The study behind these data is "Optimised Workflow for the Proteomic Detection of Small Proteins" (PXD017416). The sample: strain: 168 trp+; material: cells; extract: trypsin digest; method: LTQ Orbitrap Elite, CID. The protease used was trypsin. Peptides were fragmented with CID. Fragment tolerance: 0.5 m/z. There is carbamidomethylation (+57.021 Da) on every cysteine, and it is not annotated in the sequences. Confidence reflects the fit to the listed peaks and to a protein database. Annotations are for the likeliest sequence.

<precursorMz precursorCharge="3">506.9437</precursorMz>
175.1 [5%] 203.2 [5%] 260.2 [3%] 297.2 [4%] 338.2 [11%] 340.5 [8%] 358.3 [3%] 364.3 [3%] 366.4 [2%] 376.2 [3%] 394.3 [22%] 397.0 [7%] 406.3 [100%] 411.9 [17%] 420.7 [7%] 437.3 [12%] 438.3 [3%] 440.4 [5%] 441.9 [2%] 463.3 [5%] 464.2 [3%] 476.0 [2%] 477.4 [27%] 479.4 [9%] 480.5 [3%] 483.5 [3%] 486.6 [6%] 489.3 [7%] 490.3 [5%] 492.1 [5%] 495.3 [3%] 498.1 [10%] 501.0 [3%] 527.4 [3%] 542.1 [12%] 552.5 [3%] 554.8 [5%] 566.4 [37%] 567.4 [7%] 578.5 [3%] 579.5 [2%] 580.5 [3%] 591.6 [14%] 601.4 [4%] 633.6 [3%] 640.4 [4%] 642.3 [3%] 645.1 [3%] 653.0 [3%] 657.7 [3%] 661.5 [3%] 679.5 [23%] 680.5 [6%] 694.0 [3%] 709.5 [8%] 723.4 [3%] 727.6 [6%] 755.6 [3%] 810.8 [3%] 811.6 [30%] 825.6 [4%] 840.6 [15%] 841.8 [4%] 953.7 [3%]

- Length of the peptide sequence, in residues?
  The peptide has 13 residues.

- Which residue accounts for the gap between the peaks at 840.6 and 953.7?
  The gap amounts to 113.1; the matching residue is leucine or isoleucine (L/I) at residue mass 113.1.

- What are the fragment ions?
  338.2: y2
437.3: y3
566.4: y4
679.5: y5
440.4: y7^2+
527.4: b5
640.4: b6
727.6: b7
364.3: b7^2+
840.6: b8
953.7: b9
477.4: b9^2+
542.1: b10^2+
591.6: b11^2+
394.3: b4-18
709.5: b7-18
411.9: b8-18^2+
438.3: y3 isotope
567.4: y4 isotope
680.5: y5 isotope

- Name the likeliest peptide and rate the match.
  1) KDPADISLLEVYR, very high